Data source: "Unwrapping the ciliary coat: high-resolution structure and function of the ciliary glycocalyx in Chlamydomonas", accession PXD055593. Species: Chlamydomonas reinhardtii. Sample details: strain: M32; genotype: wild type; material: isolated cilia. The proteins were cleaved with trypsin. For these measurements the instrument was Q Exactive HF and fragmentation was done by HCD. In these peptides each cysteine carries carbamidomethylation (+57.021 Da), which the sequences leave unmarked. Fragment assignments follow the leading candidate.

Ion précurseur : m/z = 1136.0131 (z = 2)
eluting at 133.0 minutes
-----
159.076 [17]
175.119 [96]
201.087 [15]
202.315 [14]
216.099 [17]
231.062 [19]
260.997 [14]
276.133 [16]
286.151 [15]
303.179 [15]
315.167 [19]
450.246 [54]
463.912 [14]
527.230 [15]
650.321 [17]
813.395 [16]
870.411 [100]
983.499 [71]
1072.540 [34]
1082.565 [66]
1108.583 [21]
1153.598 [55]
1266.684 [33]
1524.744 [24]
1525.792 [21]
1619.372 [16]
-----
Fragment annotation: {"175.119": "y1 +R", "303.179": "y2 +Q", "450.246": "y3 +F", "650.321": "y5 +AE", "813.395": "y6 +Y", "870.411": "y7 +G", "983.499": "y8 +I", "1082.565": "y9 +V", "1153.598": "y10 +A", "1266.684": "y11 +L", "286.151": "y2-NH3", "159.076": "a2", "201.087": "AE internal", "216.099": "NT internal", "231.062": "DD internal", "276.133": "FQ internal", "315.167": "SNL internal"}
Candidate: ADDDDNTGSNLAVIGYAEFQR
ID confidence: 99%
Monoisotopic mass: 2270.0087 Da
Error: +1.3 ppm
Intensity explained: 79%
Bond coverage: 10 of 20
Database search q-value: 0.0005
From protein: Uncharacterized protein (CHLRE_17g723950v5, A0A2K3CQJ3)
Position in protein: 215-235
Order taken from the database: A1-N10, A17-E18